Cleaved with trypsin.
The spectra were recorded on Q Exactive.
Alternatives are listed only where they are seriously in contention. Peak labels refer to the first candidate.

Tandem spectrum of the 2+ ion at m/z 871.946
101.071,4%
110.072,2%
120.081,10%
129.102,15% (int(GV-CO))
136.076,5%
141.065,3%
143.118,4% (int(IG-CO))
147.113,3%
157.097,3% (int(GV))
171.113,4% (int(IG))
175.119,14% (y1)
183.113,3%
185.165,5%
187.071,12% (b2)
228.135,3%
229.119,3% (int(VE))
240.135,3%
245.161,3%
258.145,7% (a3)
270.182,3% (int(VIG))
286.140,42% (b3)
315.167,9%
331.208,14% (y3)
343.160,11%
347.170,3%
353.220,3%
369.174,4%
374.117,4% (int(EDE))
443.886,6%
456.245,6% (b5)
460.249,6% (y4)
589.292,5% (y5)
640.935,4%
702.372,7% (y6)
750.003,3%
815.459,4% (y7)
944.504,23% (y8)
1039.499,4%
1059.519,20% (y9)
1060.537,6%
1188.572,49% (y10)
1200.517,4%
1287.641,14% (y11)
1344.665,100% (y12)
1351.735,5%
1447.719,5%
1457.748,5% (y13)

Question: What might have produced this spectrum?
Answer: ADVIGVEDEIIEEGVR - secure, 99%